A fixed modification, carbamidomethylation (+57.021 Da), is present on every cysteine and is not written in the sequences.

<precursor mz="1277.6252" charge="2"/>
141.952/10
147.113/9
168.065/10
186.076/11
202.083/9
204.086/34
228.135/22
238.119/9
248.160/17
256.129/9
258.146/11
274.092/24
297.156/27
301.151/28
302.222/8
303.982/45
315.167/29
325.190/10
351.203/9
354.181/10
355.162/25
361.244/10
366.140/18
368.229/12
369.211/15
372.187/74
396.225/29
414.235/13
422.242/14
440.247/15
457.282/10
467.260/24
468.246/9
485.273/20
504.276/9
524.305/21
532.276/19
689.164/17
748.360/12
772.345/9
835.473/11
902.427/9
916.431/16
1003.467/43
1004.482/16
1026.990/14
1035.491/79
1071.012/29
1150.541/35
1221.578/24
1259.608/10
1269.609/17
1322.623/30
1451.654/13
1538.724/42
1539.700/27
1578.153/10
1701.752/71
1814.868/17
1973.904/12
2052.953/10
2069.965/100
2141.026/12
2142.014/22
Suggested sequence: INSVAPGTIYSETAFSNYDYLTK
Estimated probability: 0.99
Competing matches: none
Chemical formula: C116H172N26O39 | Calculated monoisotopic mass: 2553.2275 Da | Precursor error: +3.3 ppm | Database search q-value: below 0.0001 | Protein: Peroxisomal trans-2-enoyl-CoA reductase (PECR, A0AAA9TJG9) | Protein's organism: Bos taurus | Neutral mass: 2553.236 Da | Residues the ladder does not order: I1-N2, P6-T8, N17-D19
Labelled peaks: [(147.113, "y1"), (248.160, "y2"), (361.244, "y3"), (524.305, "y4"), (916.431, "y7"), (1003.467, "y8"), (1150.541, "y9"), (1221.578, "y10"), (1322.623, "y11"), (1451.654, "y12"), (1538.724, "y13"), (1701.752, "y14"), (1814.868, "y15"), (2069.965, "y18"), (1035.491, "y18(2+)"), (2141.026, "y19"), (1071.012, "y19(2+)"), (228.135, "b2"), (315.167, "b3"), (414.235, "b4"), (485.273, "b5"), (2052.953, "y18-NH3"), (1026.990, "y18-NH3(2+)"), (297.156, "b3-H2O"), (396.225, "b4-H2O"), (467.260, "b5-H2O"), (468.246, "b5-NH3"), (835.473, "b9-H2O"), (202.083, "NS internal"), (238.119, "PGT-H2O internal"), (256.129, "PGT internal"), (258.146, "SVA internal"), (301.151, "NSV internal"), (325.190, "VAPG internal"), (369.211, "PGTI internal"), (372.187, "NSVA internal"), (532.276, "PGTIY internal"), (2142.014, "y19 13C")]

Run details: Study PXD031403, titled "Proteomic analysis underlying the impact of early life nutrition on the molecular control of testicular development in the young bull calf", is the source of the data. Biological source: Bos taurus. Sample details: material: testes parenchyma. Digestion protease: trypsin. Instrument: Q Exactive (fragmentation by HCD).